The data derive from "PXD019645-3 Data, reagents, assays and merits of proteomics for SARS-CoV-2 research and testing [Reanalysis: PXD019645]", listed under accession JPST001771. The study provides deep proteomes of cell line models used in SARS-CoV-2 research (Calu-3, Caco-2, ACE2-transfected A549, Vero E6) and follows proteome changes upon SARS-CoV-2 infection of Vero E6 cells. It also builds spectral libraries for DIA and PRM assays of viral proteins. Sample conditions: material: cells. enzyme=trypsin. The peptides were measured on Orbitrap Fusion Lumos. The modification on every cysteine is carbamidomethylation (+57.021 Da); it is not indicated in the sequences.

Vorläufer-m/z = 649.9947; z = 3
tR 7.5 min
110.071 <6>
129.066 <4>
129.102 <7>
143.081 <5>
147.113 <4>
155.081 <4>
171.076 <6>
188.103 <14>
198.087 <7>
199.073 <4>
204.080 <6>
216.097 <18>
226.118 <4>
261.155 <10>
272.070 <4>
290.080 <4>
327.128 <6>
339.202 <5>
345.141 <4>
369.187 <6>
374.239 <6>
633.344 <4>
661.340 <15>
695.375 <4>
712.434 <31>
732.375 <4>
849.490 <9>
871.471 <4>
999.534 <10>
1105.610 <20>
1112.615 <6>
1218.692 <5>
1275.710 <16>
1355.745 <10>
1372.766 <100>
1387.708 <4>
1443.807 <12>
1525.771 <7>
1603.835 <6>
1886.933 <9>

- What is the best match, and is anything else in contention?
  #1 NTECAPGLGAQHPLQLNK	high

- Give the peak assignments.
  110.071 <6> Imm-H
129.066 <4> int GA
129.102 <7> y1-H2O+
143.081 <5> ?
147.113 <4> y1+
155.081 <4> int PG
171.076 <6> ?
188.103 <14> a2+
198.087 <7> b2-H2O+
199.073 <4> b2-NH3+
204.080 <6> ?
216.097 <18> b2+
226.118 <4> int APG
261.155 <10> y2+
272.070 <4> int EC-H2O
290.080 <4> int EC
327.128 <6> b3-H2O+
339.202 <5> int PLQ
345.141 <4> b3+
369.187 <6> ?
374.239 <6> y3+
633.344 <4> ?
661.340 <15> ?
695.375 <4> ?
712.434 <31> y6+
732.375 <4> ?
849.490 <9> y7+
871.471 <4> ?
999.534 <10> ?
1105.610 <20> y10+
1112.615 <6> ?
1218.692 <5> y11+
1275.710 <16> y12+
1355.745 <10> y13-NH3+
1372.766 <100> y13+
1387.708 <4> ?
1443.807 <12> y14+
1525.771 <7> ?
1603.835 <6> y15+
1886.933 <9> ?

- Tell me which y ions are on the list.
  y1, y2, y3, y6, y7, y10, y11, y12, y13, y14 and y15.